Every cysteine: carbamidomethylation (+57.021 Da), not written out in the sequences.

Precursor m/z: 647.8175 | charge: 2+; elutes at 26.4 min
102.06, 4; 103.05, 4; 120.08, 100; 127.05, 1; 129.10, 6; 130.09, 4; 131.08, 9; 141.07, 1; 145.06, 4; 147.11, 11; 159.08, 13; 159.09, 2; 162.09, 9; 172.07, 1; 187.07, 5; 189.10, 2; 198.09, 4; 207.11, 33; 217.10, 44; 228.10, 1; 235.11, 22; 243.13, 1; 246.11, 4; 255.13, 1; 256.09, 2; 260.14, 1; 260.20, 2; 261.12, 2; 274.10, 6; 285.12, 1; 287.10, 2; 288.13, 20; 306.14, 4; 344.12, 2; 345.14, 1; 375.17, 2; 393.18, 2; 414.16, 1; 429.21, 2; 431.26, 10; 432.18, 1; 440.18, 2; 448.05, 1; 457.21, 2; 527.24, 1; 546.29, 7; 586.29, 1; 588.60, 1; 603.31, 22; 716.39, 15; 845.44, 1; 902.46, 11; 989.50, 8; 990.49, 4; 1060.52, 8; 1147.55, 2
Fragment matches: immonium E 102.06, immonium F 120.08, int SG-H2O 127.05, y1-H2O 129.10, y1-NH3 130.09, int SA-CO 131.08, int SA-H2O 141.07, int SG 145.06, y1 147.11, int SA 159.08, int GN 172.07, int GE 187.07, a2 207.11, b2-H2O 217.10, int SAS-H2O 228.10, b2 235.11, int EL 243.13, int SAS 246.11, int SGE-H2O 256.09, y2 260.20, int SGE 274.10, int N(deam)GN 287.10, b3-H2O 288.13, b3 306.14, int GN(deam)GN 344.12, int ASGE 345.14, b4-H2O 375.17, b4 393.18, y4 431.26, y5 546.29, y6-NH3 586.29, y6 603.31, y7 716.39, y8 845.44, y9 902.46, y10 989.50, y11 1060.52, y12 1147.55
Candidate: FSASGELGN(deam)GNIK - very high
Modifications: deamidation on N9 | Theoretical neutral mass: 1293.6201 Da | Precursor error: +0.3 ppm | Matched intensity: 91% | Protein: Proliferating cell nuclear antigen (PCNA, P12004)

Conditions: Sample species: Homo sapiens. Recorded for this sample: material: cell lysate; treatment: SPROX oxidation in chemical denaturant. The peptides result from digestion with trypsin. Acquired with HCD fragmentation.